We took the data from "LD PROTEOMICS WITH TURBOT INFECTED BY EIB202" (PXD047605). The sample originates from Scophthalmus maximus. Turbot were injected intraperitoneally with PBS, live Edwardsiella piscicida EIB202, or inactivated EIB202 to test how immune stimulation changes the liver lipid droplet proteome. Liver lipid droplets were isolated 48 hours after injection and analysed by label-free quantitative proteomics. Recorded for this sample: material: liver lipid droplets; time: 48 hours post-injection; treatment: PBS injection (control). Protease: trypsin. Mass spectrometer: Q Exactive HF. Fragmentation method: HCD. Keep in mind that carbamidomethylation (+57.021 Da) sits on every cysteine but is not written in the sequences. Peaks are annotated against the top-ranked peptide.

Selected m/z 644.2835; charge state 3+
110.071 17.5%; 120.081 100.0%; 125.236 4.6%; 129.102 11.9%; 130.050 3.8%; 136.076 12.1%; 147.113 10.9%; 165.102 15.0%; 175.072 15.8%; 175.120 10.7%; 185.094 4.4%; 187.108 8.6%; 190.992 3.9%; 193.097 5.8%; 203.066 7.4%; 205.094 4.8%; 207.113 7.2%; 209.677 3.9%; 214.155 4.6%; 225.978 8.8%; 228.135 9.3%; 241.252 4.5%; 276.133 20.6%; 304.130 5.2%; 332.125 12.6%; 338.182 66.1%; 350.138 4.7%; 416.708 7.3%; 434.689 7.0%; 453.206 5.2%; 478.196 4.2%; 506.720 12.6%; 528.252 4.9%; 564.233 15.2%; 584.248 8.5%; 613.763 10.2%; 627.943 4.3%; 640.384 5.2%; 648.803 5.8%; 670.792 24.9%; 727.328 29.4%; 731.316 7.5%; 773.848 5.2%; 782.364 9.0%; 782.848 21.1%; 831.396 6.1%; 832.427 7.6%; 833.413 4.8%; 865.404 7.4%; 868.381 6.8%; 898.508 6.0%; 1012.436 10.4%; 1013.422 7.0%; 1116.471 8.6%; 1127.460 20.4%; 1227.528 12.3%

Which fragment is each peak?
y1 +R 175.120 | y2 +Y 338.182 | y3 +D 453.206 | y4 +M 584.248 | y5 +F 731.316 | y6 +H 868.381 | y6(2+) 434.689 | y8 +GS 1012.436 | y8(2+) 506.720 | y9 +N[Deamidated] 1127.460 | y9(2+) 564.233 | y10(2+) +V 613.763 | y11(2+) +N 670.792 | y12(2+) +L 727.328 | b2 +DS 203.066 | b3 +F 350.138 | b4 +Q 478.196 | y13-H2O(2+) 782.364 | y13-NH3(2+) 782.848 | b3-H2O 332.125 | a2 175.072 | int. LN 228.135 | int. FQ 276.133 | imm(H) 110.071 | imm(F) 120.081 | imm(Y) 136.076

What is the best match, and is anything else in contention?
DSFQLNVN[Deamidated]GSHFMDYR (prob. 99%)

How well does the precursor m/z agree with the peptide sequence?
Calc. m/z 644.2845, error -1.5 ppm.

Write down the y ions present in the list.
y1, y2, y3, y4, y5, y6, y8, y9, y10, y11 and y12.